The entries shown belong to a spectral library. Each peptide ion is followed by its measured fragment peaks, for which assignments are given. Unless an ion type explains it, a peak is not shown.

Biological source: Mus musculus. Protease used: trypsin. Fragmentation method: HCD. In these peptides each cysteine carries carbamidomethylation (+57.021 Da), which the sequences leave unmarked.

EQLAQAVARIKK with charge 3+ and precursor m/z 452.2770
129.102=1000 = y(1)-H2O
240.098=658 = b(2)-H2O
785.537=640 = y(7)
147.113=634 = y(1)
130.086=542 = y(1)-NH3
714.498=331 = y(6)
101.071=314 = immonium Q
448.788=314 = y(8)-NH3²⁺
492.819=313 = y(9)²⁺
615.430=298 = y(5)
102.055=255 = a(1)
353.182=241 = b(3)-H2O
271.140=170 = internal AQA
258.108=157 = b(2)
393.272=143 = y(7)²⁺
457.301=130 = y(8)²⁺
469.324=118 = internal ARIK
913.596=113 = y(8)
275.208=109 = y(2)
313.187=100 = internal QLA
549.361=95 = y(10)²⁺
424.219=87 = b(4)-H2O
896.565=76 = y(8)-NH3
241.082=73 = b(2)-NH3
357.753=68 = y(6)²⁺
544.393=58 = y(4)
598.403=51 = y(5)-NH3
101.108=50 = immonium K
604.878=50 = y(11)-NH3²⁺
Estimated confidence: confident

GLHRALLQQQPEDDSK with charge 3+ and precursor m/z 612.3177
129.102=1000 = y(1)-H2O
690.294=823 = y(6)
234.145=730 = y(2)
110.072=636 = immonium H
761.478=494 = b(7)
147.113=448 = y(1)
648.394=407 = b(6)
101.071=398 = immonium Q
457.156=380 = internal PEDD
324.700=354 = b(6)²⁺
889.537=338 = b(8)
130.086=332 = y(1)-NH3
445.271=283 = b(8)²⁺
733.482=273 = a(7)
143.118=262 = a(2)
227.103=227 = internal PE
464.197=208 = y(4)
620.398=199 = a(6)
349.171=162 = y(3)
342.129=161 = internal PED
216.134=153 = y(2)-H2O
535.310=149 = b(5)
199.108=148 = internal PE-CO
232.640=145 = b(4)²⁺
171.113=141 = b(2)
381.243=139 = b(7)²⁺
464.273=136 = b(4)
268.159=122 = b(5)²⁺
257.124=114 = internal QQ
801.324=113 = y(7)-NH3
242.149=113 = internal LQ
345.650=112 = y(6)²⁺
861.538=107 = a(8)
509.302=98 = b(9)²⁺
1017.593=95 = b(9)
929.382=88 = y(8)-NH3
544.188=81 = internal PEDDS
209.092=79 = internal PE-H2O
672.283=77 = y(6)-H2O
478.288=72 = internal LHRA
290.161=70 = b(3)-H2O
593.244=68 = y(5)
800.339=67 = y(7)-H2O
102.055=67 = immonium E
308.171=67 = b(3)
575.230=64 = y(5)-H2O
400.674=62 = y(7)-H2O²⁺
989.599=33 = a(9)
500.788=33 = b(9)-NH3²⁺
446.188=31 = y(4)-H2O
Estimated confidence: confident

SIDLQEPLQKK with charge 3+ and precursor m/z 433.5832
173.129=1000 = a(2)
201.124=580 = b(2)
129.102=251 = y(1)-H2O
613.403=226 = y(5)
101.071=173 = immonium Q
147.113=135 = y(1)
339.203=127 = internal PLQ
229.119=116 = internal ID
130.087=114 = y(1)-NH3
242.150=76 = internal LQ
275.208=72 = y(2)
853.479=62 = y(7)-NH3
102.056=58 = immonium E
724.438=57 = y(6)-H2O
316.150=57 = b(3)
258.109=55 = internal QE
183.150=48 = internal PL-CO
426.751=48 = y(7)-H2O²⁺
427.243=47 = y(7)-NH3²⁺
467.298=46 = internal PLQK
357.177=45 = internal DLQ
742.447=43 = y(6)
211.144=41 = internal PL
385.256=41 = y(3)-H2O
183.113=40 = b(2)-H2O
386.240=40 = y(3)-NH3
240.098=39 = internal QE-H2O
516.350=38 = y(4)
307.205=36 = y(5)²⁺
403.267=36 = y(3)
230.113=35 = internal QE-CO
257.161=29 = internal QK
870.504=22 = y(7)
492.294=21 = y(8)²⁺
257.197=20 = y(2)-H2O
355.162=16 = internal QEP
486.222=16 = internal DLQE
852.494=15 = y(7)-H2O
549.812=12 = y(9)²⁺
468.246=12 = internal LQEP
Estimated confidence: confident

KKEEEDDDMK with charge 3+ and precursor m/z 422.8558
129.102=1000 = b(2)²⁺
147.113=704 = y(1)
278.153=483 = y(2)
130.086=417 = y(1)-NH3
104.053=310 = immonium M
102.055=287 = immonium E
346.088=168 = internal DDD
623.234=83 = y(5)
231.061=51 = internal DD
508.208=50 = y(4)
260.143=31 = y(2)-H2O
240.170=29 = b(2)-NH3
Estimated confidence: confident